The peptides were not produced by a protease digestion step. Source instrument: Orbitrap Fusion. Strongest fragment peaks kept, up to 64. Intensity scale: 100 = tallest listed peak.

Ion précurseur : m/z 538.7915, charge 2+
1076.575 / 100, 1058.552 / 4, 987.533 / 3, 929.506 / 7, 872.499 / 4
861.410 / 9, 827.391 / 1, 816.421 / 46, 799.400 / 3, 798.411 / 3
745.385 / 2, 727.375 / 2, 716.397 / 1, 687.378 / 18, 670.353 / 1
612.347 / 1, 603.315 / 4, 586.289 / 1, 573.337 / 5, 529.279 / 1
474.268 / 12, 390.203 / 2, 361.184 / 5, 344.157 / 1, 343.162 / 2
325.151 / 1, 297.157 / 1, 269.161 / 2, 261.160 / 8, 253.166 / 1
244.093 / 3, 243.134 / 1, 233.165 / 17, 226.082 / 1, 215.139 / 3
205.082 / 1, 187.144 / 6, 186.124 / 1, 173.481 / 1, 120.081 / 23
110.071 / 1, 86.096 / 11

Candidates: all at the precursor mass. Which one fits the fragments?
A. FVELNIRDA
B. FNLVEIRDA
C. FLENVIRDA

C fits best. Looking at matched b and y ions, we get 8 for A, 8 for B and 13 for C.

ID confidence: confident, 99%
Ion assignments: 86.096 is Imm-L/I; 120.081 is Imm-F; 205.082 is y2; 215.139 is LE-28 internal; 226.082 is EN-18 internal; 233.165 is a2; 243.134 is LE internal; 244.093 is EN internal; 261.160 is b2; 325.151 is ENV-18 internal; 343.162 is ENV internal; 344.157 is y3-17; 361.184 is y3; 390.203 is b3; 474.268 is y4; 573.337 is y5; 586.289 is b5-17; 603.315 is b5; 670.353 is y6-17; 687.378 is y6; 716.397 is b6; 798.411 is y7-18; 799.400 is y7-17; 816.421 is y7; 872.499 is b7; 929.506 is y8; 987.533 is b8; 1076.575 is parent